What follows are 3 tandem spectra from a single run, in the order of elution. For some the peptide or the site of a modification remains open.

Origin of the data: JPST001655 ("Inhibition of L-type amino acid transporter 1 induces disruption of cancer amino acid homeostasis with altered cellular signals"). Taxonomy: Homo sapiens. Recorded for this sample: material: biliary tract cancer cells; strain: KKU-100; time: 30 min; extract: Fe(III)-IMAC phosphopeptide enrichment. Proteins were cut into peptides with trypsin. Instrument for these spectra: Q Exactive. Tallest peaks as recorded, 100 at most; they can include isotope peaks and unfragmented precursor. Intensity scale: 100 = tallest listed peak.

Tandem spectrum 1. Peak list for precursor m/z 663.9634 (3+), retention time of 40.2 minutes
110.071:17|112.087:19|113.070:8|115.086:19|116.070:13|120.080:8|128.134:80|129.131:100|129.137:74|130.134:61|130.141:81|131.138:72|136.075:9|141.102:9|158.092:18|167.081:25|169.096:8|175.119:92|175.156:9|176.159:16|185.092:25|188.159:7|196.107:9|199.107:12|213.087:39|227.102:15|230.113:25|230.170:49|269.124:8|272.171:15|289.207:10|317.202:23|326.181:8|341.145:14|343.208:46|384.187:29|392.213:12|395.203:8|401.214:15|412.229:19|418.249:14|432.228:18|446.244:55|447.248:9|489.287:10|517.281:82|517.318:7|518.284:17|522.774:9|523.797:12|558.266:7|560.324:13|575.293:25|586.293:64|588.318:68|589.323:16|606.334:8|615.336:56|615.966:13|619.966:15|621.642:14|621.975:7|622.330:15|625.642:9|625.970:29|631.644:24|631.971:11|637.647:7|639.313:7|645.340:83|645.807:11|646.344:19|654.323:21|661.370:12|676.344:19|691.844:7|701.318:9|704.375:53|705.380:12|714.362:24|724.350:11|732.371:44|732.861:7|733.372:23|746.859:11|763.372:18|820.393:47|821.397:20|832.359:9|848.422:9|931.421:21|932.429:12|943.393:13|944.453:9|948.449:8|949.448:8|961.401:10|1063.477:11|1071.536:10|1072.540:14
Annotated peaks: 129.131 tag reporter, 175.119 y1, 645.340 b5, 517.281 b3, 130.141 tag reporter, 128.134 tag reporter, 129.137 tag reporter, 131.138 tag reporter, 588.318 b4, 130.134 tag reporter, 446.244 b2, 704.375 a6, 230.170 cleaved tag, 820.393 y8-H3PO4, 343.208 y3, 732.371 b6, 213.087 int. PD, 185.092 int. SP, 167.081 int. SP-H2O, 575.293 y5-H3PO4, 714.362 b6-H2O, 317.202 b1, 733.372 b6 isotope, 821.397 y8-H3PO4 isotope, 646.344 b5 isotope, 412.229 y4-H3PO4, 676.344 y6-H3PO4, 112.087 imm. R-NH3, 158.092 y1-NH3, 763.372 y7-H3PO4, 518.284 b3 isotope, 589.323 b4 isotope, 341.145 int. PDQ, 418.249 a2, 560.324 a4, 705.380 a6 isotope, 1063.477 y10-H3PO4, 489.287 a3, 289.207 a1, 447.248 b2 isotope, 136.075 imm. Y, 141.102 int. PA-CO, 944.453 b8, 326.181 y3-NH3, 949.448 y9-H3PO4 isotope, 169.096 int. PA, 948.449 y9-H3PO4
Candidate: (tmt)-SEAAGSPDQGSTYS(ph)PAR
Assignment confidence: 99%

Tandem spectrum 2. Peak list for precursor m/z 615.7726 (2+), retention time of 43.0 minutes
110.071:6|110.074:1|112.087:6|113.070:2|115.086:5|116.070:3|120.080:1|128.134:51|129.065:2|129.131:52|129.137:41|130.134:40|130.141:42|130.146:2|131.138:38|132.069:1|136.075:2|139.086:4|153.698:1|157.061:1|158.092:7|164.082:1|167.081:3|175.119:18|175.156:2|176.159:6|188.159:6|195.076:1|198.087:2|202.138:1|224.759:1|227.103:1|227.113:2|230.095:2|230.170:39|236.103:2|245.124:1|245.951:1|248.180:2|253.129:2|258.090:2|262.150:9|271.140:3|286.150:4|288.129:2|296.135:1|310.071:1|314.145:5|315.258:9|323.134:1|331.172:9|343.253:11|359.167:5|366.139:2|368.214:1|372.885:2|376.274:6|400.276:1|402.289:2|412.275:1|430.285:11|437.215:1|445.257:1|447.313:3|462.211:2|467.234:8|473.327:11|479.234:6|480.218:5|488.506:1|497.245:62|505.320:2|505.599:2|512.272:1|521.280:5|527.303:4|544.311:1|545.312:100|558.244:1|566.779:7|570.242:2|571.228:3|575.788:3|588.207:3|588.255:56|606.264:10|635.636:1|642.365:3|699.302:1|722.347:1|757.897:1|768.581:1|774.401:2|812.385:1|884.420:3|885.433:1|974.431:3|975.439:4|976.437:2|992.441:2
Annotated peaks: 545.312 b3, 588.255 y5-H3PO4, 129.131 tag reporter, 128.134 tag reporter, 130.141 tag reporter, 129.137 tag reporter, 130.134 tag reporter, 230.170 cleaved tag, 131.138 tag reporter, 175.119 y1, 430.285 b2, 343.253 b1, 331.172 y3-H3PO4, 315.258 a1, 262.150 y2, 158.092 y1-NH3, 566.779 p-H3PO4++, 112.087 imm. R-NH3, 527.303 b3-H2O, 642.365 b4, 258.090 int. PC(cam), 130.146 tag reporter, 230.095 int. PC(cam)-CO, 402.289 a2, 245.124 y2-NH3, 412.275 b2-H2O
Candidate: (tmt)-LSDPC(cam)S(ph)SR
Assignment confidence: 98%
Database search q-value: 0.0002

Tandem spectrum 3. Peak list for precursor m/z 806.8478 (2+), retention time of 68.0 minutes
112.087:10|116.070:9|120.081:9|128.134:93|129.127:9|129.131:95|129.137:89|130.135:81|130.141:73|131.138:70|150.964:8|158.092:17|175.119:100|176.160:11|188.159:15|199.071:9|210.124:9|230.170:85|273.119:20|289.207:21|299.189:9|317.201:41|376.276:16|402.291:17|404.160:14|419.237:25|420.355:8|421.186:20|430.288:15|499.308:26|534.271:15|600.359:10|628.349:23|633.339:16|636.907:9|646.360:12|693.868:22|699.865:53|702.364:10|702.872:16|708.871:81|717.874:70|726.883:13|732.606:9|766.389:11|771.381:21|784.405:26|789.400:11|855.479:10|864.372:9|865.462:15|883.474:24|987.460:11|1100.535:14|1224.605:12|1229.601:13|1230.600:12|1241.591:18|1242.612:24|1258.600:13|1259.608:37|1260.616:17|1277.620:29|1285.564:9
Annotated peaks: 175.119 y1, 129.131 tag reporter, 128.134 tag reporter, 129.137 tag reporter, 230.170 cleaved tag, 130.135 tag reporter, 130.141 tag reporter, 131.138 tag reporter, 317.201 b1, 499.308 b3-H3PO4, 628.349 b4-H3PO4, 289.207 a1, 273.119 y2-NH3, 421.186 y3, 158.092 y1-NH3, 402.291 a2, 633.339 y5, 534.271 y4, 430.288 b2, 404.160 y3-NH3, 789.400 y7-H3PO4, 112.087 imm. R-NH3, 702.364 y6-H3PO4, 129.127 tag reporter
Candidate: (tmt)-SLS(ph)ESS(ph)VIMDR
Assignment confidence: 60%
Other candidates: (tmt)-SLSES(ph)S(ph)VIMDR (confidence 25%); (tmt)-SLS(ph)ES(ph)SVIMDR (confidence 10%)